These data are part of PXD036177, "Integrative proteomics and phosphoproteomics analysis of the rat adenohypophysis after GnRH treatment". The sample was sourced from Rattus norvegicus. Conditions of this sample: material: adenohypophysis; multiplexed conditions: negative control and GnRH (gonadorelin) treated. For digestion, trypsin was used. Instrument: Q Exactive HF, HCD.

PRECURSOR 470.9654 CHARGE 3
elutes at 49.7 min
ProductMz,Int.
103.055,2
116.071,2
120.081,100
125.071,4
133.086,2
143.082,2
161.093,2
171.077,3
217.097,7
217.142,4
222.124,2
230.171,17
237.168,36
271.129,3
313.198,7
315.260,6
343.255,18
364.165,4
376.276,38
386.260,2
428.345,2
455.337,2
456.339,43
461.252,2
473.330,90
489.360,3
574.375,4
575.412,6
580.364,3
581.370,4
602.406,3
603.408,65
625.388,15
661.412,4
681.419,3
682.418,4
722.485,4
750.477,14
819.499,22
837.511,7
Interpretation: (tmt)-ILFFSTPK(tmt) (firm)
Calculated mass: 1409.8688 Da
Mass error: +3.9 ppm
Bonds covered: 7 of 7
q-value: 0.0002
Protein match: 26S proteasome non-ATPase regulatory subunit 8 (Psmd8, F1LMQ3)
Species: Rattus norvegicus
Measured neutral mass: 1409.874 Da
Order not fixed by the main ion series: none
Identified fragments:
120.081 → F immonium
473.330 → y_2
603.408 → b_3
456.339 → b_2
376.276 → y_1
237.168 → y_2(2+)
819.499 → b_5-H2O
343.255 → b_1
230.171 → whole tag
750.477 → b_4
837.511 → b_5
315.260 → a_1
575.412 → a_3
661.412 → y_4
574.375 → y_3
722.485 → a_4
428.345 → a_2